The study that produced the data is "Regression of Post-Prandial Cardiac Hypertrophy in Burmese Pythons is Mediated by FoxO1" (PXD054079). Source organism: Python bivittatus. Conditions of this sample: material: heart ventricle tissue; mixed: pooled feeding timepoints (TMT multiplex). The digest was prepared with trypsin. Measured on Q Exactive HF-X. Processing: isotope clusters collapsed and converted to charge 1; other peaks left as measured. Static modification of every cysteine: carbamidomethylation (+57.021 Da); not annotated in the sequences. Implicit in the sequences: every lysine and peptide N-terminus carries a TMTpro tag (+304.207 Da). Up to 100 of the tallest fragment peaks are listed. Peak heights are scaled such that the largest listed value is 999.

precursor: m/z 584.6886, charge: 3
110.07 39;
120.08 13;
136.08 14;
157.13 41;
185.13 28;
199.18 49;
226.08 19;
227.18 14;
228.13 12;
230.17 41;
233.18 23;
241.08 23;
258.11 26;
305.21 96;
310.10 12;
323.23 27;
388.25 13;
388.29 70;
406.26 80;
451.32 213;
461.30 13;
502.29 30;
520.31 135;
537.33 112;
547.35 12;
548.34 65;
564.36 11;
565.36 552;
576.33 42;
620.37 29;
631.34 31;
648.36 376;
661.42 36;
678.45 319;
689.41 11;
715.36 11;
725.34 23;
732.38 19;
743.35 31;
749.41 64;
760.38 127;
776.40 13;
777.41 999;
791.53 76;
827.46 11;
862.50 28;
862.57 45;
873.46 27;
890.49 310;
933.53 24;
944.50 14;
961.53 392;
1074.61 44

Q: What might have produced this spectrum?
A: TNQELAIINK - 0.99

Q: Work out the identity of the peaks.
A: 157.13 internal LA-CO | 185.13 internal LA | 199.18 internal II-CO | 227.18 internal II | 228.13 internal IN | 258.11 internal QE | 305.21 intact tag | 406.26 b1 | 451.32 y1 | 502.29 b2-H2O | 520.31 b2 | 547.35 y2-H2O | 548.34 y2-NH3 | 565.36 y2 | 620.37 a3 | 631.34 b3-NH3 | 648.36 b3 | 661.42 y3-NH3 | 678.45 y3 | 749.41 a4 | 760.38 b4-NH3 | 777.41 b4 | 791.53 y4 | 862.50 a5 | 862.57 y5 | 873.46 b5-NH3 | 890.49 b5 | 933.53 a6 | 944.50 b6-NH3 | 961.53 b6 | 1074.61 b7

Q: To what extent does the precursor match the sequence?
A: Since the calculated m/z is 584.6886, the error works out to +0.1 ppm.

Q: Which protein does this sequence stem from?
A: Annexin (ANXA2, A0A9F2WG30), residues 137 to 146.